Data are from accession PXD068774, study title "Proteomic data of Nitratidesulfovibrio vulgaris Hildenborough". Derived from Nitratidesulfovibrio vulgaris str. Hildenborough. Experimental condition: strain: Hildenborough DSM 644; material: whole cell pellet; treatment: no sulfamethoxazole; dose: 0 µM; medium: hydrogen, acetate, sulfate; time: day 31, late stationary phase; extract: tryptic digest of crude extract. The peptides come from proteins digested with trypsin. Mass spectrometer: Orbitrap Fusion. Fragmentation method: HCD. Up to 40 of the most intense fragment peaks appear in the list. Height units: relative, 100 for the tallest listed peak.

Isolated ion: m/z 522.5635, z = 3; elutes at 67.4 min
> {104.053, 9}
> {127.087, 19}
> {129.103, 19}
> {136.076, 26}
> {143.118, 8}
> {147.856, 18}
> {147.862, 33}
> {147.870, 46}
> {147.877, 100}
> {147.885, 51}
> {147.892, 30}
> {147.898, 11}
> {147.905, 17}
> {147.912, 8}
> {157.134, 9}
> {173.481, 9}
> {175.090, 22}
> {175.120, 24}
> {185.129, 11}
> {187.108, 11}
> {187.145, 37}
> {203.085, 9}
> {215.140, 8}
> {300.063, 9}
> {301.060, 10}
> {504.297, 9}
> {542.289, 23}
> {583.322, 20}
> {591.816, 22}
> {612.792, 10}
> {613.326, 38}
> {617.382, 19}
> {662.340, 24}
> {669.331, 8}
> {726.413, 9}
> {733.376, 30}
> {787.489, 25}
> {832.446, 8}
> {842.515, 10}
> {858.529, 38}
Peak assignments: y1 +R at 175.120, y4 +MVH at 542.289, y5 +A at 613.326, y6 +L at 726.413, imm M at 104.053
Assignment: TMTEDDM[Oxidation]LAMVHR (55%); else TM[Oxidation]TEDDMLAMVHR (35%)
The fragments leave the site open.
Taxon: Nitratidesulfovibrio vulgaris
Observed mass: 1564.669 Da